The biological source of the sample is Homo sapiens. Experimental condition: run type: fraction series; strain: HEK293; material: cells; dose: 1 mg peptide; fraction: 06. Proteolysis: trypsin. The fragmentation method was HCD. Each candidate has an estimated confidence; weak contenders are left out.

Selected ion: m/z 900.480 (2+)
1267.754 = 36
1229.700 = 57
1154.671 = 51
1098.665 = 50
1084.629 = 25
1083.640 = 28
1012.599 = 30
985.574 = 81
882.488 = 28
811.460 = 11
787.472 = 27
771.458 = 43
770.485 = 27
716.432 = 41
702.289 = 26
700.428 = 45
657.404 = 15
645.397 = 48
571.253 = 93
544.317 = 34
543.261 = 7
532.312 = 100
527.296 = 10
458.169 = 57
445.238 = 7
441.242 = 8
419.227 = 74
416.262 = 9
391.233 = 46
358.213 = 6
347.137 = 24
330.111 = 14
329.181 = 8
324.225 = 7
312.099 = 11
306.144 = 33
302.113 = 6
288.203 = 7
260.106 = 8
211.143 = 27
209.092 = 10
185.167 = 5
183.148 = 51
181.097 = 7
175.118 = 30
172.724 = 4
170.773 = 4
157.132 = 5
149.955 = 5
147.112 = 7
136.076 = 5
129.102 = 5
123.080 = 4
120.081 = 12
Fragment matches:
175.118  y1 +R
288.203  y2 +L
416.262  y3 +Q
544.317  y4 +Q
657.404  y5 +I
770.485  y6 +L
985.574  y8 +SQ
1098.665  y9 +L
1229.700  y10 +M
330.111  b3 +[Gln->pyro-Glu]-QSM
458.169  b4 +Q
571.253  b5 +L
702.289  b6 +M
527.296  y4-NH3
312.099  b3-H2O
302.113  a3
543.261  a5
329.181  int. LSQ
347.137  int. SMQ
358.213  int. LML
Candidates, best first: {"[Gln->pyro-Glu]-QSMQLMLSQLIQQLR": "99%"}
Modifications: cyclisation to pyroglutamate on the N-terminus
Formula: C77H134N22O23S2
Monoisotopic mass: 1798.9434 Da
Explained intensity: 40%
Protein: Conserved oligomeric Golgi complex subunit 8 (COG8, Q96MW5)
Location: 203-217
Species: Homo sapiens
Residues whose order the peaks leave open: Q1-M3, S8-Q9